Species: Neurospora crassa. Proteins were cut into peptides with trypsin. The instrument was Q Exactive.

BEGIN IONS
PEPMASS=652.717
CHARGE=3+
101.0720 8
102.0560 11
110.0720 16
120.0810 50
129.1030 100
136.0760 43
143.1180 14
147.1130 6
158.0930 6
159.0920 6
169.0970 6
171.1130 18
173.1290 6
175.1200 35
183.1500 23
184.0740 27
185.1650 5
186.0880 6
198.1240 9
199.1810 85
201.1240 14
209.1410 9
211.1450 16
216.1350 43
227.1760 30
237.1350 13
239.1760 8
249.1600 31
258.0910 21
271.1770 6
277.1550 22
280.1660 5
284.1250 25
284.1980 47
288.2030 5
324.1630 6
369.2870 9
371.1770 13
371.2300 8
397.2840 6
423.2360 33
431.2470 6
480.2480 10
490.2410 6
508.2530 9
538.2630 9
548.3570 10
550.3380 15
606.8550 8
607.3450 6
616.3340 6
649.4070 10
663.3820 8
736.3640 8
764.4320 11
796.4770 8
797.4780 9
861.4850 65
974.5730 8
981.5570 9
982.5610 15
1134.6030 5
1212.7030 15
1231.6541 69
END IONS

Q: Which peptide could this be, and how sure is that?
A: LLGLLSKPC[Carbamidomethyl]IPLLDTFR
Confidence in the match: 0.99

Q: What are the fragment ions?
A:
  120.0810 imm(F)
  143.1180 int LG-CO
  158.0930 y1-NH3
  171.1130 int LG
  173.1290 int LS-CO
  175.1200 y1
  183.1500 int IP-CO
  198.1240 int SK-H2O
  199.1810 a2
  201.1240 int LS
  211.1450 int IP
  216.1350 int SK
  227.1760 b2
  258.0910 int PC[Carbamidomethyl]
  284.1980 b3
  369.2870 a4
  371.1770 int PC[Carbamidomethyl]I
  371.2300 int GLLS
  397.2840 b4
  423.2360 y3
  431.2470 y7²⁺
  538.2630 y4
  616.3340 y10²⁺
  764.4320 y6
  861.4850 y7
  974.5730 y8
  1134.6030 y9
  1231.6541 y10

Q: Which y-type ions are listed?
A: y1, y3, y4, y6, y7, y8, y9 and y10.

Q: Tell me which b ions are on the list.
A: b2, b3 and b4.

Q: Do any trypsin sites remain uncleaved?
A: Missed sites: 0.